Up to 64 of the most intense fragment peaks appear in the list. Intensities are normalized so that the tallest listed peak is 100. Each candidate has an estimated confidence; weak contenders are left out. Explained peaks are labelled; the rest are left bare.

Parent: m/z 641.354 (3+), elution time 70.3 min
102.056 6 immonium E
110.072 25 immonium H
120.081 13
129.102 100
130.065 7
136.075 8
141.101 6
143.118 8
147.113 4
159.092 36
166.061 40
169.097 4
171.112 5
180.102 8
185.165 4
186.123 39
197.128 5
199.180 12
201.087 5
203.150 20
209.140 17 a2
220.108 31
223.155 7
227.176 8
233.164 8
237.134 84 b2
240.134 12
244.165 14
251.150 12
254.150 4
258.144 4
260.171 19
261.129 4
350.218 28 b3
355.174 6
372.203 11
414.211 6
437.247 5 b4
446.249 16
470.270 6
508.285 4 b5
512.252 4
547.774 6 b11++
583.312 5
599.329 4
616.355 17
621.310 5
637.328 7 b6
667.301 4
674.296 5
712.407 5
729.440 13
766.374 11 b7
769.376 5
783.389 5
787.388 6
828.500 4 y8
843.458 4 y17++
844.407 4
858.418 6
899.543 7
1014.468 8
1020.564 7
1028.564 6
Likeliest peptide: VHLSAEESAAVLGLQGKVN
ID confidence: low, 40%
Neutral mass: 1921.040 Da

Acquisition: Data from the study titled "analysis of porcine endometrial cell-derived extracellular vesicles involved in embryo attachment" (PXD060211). Species of origin: Sus scrofa domesticus. The study asks how hormone treatment of primary porcine endometrial cells changes the protein cargo of their secreted extracellular vesicles and their effect on embryo attachment. Vesicles from untreated cells and from cells treated with diestrus-like estradiol plus progesterone were compared by proteomics, with three biological replicates per group. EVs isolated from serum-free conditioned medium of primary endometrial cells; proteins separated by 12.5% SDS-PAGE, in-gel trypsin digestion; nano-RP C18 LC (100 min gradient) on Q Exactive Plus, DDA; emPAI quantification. Experimental condition: strain: primary endometrial cells; material: extracellular vesicles from cell culture medium; medium: DMEM without fetal bovine serum. The peptides result from digestion with trypsin.